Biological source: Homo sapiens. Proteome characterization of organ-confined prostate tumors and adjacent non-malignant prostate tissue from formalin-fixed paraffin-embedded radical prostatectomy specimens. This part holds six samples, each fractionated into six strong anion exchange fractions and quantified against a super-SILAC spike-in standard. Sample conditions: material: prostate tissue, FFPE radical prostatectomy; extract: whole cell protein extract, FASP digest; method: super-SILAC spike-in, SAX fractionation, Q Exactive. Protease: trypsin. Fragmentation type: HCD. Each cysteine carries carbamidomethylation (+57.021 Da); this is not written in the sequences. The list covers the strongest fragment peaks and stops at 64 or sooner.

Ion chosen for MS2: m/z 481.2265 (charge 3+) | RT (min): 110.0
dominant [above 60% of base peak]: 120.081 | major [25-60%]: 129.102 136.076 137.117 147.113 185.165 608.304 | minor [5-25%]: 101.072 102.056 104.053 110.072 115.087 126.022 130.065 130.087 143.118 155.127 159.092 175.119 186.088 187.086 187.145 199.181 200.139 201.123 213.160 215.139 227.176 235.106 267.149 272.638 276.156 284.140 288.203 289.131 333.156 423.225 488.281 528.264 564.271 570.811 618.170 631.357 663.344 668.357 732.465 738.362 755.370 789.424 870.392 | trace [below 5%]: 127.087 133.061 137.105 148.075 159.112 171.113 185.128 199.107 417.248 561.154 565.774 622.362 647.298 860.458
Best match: CKPWN(+0.98)FGQFEK
Confidence: 0.98
PTMs: deamidation on N5 | Chemical formula: C67H92N16O18S | Calculated monoisotopic mass: 1440.6496 Da | Precursor error: +5.6 ppm | Bonds covered: 7 of 10 | Protein's organism: Homo sapiens | Order taken from the database: C1-K2, P3-W4, G7-Q8
Peaks accounted for: 101.072 = imm Q, 102.056 = imm E, 120.081 = imm F, 129.102 = y1-H2O, 130.087 = y1-NH3, 147.113 = y1, 159.092 = imm W, 276.156 = y2, 289.131 = b2, 333.156 = internal FGQ, 423.225 = y3, 608.304 = y5, 755.370 = y6, 870.392 = y7